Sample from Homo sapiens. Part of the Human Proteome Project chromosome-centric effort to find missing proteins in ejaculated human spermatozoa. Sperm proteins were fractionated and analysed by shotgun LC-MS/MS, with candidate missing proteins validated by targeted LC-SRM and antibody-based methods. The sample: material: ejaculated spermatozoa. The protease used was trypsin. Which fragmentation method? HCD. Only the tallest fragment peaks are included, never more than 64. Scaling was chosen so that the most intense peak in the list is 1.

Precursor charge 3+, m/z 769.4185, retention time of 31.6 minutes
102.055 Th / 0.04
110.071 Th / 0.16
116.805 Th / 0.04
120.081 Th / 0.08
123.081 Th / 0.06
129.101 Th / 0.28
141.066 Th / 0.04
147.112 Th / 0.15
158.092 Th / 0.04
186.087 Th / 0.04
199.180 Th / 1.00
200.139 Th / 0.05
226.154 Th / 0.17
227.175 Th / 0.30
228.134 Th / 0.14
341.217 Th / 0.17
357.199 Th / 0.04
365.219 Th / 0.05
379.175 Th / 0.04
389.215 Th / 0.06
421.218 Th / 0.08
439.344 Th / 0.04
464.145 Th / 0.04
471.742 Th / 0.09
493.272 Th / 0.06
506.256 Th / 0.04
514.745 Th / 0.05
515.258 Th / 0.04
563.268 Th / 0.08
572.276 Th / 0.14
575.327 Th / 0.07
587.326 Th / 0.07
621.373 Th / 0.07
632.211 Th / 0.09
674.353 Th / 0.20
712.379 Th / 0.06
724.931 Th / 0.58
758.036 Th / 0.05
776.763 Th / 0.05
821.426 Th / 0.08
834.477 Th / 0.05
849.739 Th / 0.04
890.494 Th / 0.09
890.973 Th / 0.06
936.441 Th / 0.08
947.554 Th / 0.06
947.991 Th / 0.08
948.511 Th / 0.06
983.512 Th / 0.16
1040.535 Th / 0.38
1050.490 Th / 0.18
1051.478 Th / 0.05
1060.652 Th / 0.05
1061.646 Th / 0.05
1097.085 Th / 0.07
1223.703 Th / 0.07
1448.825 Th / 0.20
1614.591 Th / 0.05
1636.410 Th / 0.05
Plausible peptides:
- IINADSEDPKYIINVKQFAK (confidence 0.99)
Modifications: none
Calculated mass: 2305.2318 Da
Error: +0.8 ppm
Intensity explained: 64%
Bonds covered: 14 of 19
Protein: 26S proteasome regulatory subunit 7 (PSMC2, P35998)
Protein positions: 101-120
Organism: Homo sapiens
Observed mass: 2305.234 Da
Order not shown by the fragments: S6-D8, P9-K10, N14-V15, F18-A19
Peak labels: 102.06 (Imm-E), 120.08 (Imm-F), 129.10 (y1-H2O), 147.11 (y1), 158.09 (internal NA-CO), 186.09 (internal NA), 199.18 (a2), 200.14 (y2-H2O), 226.15 (internal PK), 227.18 (b2), 228.13 (internal IN), 341.22 (b3), 365.22 (y3), 389.22 (internal PKY), 493.27 (y4), 621.37 (y5), 724.93 (y12++), 834.48 (y7), 890.49 (y15++), 947.55 (y8), 947.99 (y16++), 983.51 (y17++), 1040.54 (y18++), 1060.65 (y9), 1097.09 (y19++), 1223.70 (y10)